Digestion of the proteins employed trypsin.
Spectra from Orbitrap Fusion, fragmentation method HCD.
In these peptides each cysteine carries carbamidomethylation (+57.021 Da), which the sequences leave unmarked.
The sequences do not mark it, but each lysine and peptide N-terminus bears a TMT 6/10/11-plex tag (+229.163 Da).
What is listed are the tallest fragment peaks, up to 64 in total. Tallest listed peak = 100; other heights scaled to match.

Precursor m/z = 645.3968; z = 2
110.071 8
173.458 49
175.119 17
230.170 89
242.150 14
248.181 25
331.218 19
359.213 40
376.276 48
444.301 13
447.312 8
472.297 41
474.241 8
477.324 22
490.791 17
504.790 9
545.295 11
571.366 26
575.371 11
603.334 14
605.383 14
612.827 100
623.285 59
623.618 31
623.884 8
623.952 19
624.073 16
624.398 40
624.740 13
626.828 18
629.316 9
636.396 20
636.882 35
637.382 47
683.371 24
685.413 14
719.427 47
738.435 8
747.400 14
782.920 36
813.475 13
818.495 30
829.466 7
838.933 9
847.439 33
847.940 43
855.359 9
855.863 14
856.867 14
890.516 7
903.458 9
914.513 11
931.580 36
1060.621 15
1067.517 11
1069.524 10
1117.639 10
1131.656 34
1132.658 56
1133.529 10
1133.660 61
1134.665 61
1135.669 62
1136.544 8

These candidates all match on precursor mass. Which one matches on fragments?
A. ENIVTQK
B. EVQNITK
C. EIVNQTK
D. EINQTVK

C, that is, EIVNQTK.

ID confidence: firm
Fragment ions: cleaved tag (230.170) | y1 (376.276) | y4 (719.427) | precursor-NH3²⁺+i (637.382) | b2 (472.297) | b1 (359.213) | y6 (931.580) | precursor-NH3²⁺ (636.882) | y5 (818.495) | b3 (571.366) | y2 (477.324) | precursor-H2O²⁺ (636.396) | a1 (331.218) | b4 (685.413) | y3 (605.383) | b5 (813.475) | a2 (444.301) | b6 (914.513)